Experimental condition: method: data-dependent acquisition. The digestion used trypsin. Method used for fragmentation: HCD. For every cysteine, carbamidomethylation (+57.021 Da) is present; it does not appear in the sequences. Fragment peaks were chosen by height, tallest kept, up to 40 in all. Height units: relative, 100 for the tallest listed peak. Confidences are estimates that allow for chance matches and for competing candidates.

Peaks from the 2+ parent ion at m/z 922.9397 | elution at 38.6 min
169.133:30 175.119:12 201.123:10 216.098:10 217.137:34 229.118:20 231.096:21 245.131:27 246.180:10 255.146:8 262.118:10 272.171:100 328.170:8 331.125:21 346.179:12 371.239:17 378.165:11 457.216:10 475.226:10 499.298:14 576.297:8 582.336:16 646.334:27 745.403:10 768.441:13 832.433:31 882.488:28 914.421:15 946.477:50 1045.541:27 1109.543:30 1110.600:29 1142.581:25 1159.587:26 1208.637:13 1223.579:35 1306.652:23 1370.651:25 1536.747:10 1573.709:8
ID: LMTEFNYNSVM[+15.9949]QVPR [very strong]
Chemical formula: C80H125N21O25S2
Monoisotopic mass: 1843.8597 Da
Precursor mass error: +2.8 ppm
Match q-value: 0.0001
Precursor neutral mass: 1843.865 Da
Residues the ladder does not order: L1-M2
Interpreted peaks:
y1+ +R 175.119
y2+ +P 272.171
y3+ +V 371.239
y4+ +Q 499.298
y5+ +M[+15.9949] 646.334
y6+ +V 745.403
y7+ +S 832.433
y8+ +N 946.477
y9+ +Y 1109.543
y10+ +N 1223.579
y11+ +F 1370.651
b2+ +LM 245.131
b3+ +T 346.179
b4+ +E 475.226
b13+ 1573.709
y2-NH3+ 255.146
y5-CH4SO+ 582.336
y7-CH4SO+ 768.441
y9-CH4SO+ 1045.541
y10-CH4SO+ 1159.587
y11-CH4SO+ 1306.652
y13-CH4SO+ 1536.747
b3-H2O+ 328.170
b4-H2O+ 457.216
a2+ 217.137
precursor-NH3++ 914.421
TE internal 231.096
FN internal 262.118
TEF internal 378.165